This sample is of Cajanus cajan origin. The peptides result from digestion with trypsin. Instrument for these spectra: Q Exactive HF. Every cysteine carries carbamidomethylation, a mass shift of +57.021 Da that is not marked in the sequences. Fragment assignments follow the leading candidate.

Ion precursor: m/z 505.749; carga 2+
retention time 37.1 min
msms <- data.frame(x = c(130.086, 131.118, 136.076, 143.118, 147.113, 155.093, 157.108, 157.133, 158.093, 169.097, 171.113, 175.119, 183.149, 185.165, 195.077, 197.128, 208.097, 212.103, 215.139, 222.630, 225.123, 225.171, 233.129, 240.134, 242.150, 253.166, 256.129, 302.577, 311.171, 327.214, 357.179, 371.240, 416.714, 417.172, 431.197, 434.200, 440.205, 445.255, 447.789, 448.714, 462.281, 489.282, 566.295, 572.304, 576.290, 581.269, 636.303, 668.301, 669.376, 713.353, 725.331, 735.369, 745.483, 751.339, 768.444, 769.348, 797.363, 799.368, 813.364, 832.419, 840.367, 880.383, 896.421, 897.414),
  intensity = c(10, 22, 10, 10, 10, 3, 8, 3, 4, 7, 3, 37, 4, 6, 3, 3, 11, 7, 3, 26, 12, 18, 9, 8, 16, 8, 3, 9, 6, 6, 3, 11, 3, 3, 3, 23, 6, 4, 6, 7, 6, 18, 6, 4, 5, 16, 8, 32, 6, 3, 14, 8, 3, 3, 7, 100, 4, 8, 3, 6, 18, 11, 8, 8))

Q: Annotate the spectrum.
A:
ion	m/z
y_1 +R	175.119
y_4 +GSD	434.200
y_5 +F	581.269
y_6 +S	668.301
y_7 +T	769.348
y_8 +Q	897.414
b_2 +LQ	242.150
y_1-H2O	157.108
y_1-NH3	158.093
y_4-NH3	417.172
y_7-H2O	751.339
y_8-NH3	880.383
y_8-H2O²⁺	440.205
b_2-NH3	225.123

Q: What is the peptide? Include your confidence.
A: LQTSFGSDR - 0.99

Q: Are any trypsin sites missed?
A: No site was missed.

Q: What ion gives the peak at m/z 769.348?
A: You are looking at y_7 at m/z 769.348, which corresponds to the last 7 residues (TSFGSDR), charge 1+.

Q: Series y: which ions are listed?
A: y1, y4, y5, y6, y7 and y8.